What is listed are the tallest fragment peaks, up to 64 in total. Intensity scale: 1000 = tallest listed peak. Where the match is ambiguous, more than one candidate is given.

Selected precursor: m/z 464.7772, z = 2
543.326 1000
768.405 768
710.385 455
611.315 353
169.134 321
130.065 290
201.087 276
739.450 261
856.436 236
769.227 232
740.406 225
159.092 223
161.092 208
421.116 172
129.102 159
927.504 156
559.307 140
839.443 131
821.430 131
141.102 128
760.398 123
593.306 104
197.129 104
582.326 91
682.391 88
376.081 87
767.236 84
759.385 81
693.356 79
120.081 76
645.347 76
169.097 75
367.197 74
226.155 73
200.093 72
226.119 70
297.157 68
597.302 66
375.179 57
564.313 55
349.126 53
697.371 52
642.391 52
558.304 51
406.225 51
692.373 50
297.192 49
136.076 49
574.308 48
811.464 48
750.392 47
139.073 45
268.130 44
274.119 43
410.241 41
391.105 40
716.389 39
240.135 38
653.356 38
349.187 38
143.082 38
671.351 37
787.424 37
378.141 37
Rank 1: KPVTNISAV
Posterior probability: 35%
Precursor neutral mass: 927.540 Da
Peak identities: b2 (226.155); b8 (811.464)

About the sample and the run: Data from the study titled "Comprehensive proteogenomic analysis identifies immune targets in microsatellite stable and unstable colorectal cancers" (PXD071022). Sample from Homo sapiens. Experimental condition: material: primary tumor tissue (colon); clinical group: colorectal adenocarcinoma; extract: HLA class I peptides (W6/32 immunoprecipitation). No protease step here; the peptides were measured undigested. Mass spectrometer: Orbitrap Ascend.